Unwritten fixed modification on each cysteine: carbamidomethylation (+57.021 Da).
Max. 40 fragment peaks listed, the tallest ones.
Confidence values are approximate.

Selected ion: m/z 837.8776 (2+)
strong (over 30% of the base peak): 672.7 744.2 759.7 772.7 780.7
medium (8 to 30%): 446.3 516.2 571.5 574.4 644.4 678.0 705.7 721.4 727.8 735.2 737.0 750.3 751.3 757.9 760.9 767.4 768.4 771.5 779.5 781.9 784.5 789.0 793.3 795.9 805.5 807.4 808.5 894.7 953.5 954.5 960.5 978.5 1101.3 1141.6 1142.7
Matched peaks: 446.3 y4, 574.4 y5 +K, 721.4 y6 +F, 978.5 y8 +EQ, 1141.6 y9 +Y, 571.5 y9++, 672.7 y11++ +SD, 737.0 y12++ +E, 780.7 y13++ +S, 744.2 b12++, 772.7 b13++ +G, 960.5 y8-H2O, 516.2 b5-H2O, 1142.7 y9 13C
Possible identities:
1) DSESDYEQFKKEGL	99%
Modifications: none | Elemental formula: C72H107N17O29 | Monoisotopic mass: 1673.7421 Da | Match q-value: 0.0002 | From protein: Phosphoribosylformylglycinamidine synthase (ade3, O14228) | Organism: Schizosaccharomyces pombe | Stretches of unproven order: S4-D5, E7-Q8, K11-E12

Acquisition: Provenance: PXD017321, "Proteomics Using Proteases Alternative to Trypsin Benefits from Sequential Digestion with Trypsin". Organism(s): Schizosaccharomyces pombe OY26. Recorded for this sample: strain: oy26; material: whole cell lysate; extract: in-gel digest with AspN. For digestion, Asp-N was used. Mass spectrometer LTQ Orbitrap Elite, fragmentation CID. Expect fragment mass errors of up to 0.5 m/z.